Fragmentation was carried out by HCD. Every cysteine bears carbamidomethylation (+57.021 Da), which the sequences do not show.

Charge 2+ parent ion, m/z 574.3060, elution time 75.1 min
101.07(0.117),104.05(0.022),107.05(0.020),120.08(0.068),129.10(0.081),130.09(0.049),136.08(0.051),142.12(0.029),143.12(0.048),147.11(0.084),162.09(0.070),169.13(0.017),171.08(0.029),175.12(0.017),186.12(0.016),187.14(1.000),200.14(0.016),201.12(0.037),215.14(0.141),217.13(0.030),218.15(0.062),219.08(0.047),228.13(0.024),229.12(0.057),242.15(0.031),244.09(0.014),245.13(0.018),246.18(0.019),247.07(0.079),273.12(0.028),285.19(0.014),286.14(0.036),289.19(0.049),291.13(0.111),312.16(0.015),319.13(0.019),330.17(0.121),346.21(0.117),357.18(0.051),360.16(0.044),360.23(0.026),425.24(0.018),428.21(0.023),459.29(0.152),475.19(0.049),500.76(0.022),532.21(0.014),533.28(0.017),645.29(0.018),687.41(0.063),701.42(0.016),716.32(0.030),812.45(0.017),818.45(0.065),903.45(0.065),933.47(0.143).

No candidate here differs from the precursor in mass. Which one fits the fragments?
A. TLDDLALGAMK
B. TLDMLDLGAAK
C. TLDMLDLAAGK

Best fit: B
Matches among the b and y ions: 5 for A, 10 for B and 8 for C.

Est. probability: 99%
What each peak is: 147.11 is y1+, 218.15 is y2+, 289.19 is y3+, 346.21 is y4+, 459.29 is y5+, 687.41 is y7+, 818.45 is y8+, 933.47 is y9+, 215.14 is b2+, 330.17 is b3+, 129.10 is y1-H2O+, 130.09 is y1-NH3+, 200.14 is y2-H2O+, 201.12 is y2-NH3+, 312.16 is b3-H2O+, 187.14 is a2+, 219.08 is internal DM-CO, 229.12 is internal LD, 242.15 is internal LGA, 247.07 is internal DM, 286.14 is internal DLG, 357.18 is internal DLGA, 360.16 is internal LDM, 475.19 is internal DMLD, 104.05 is M immonium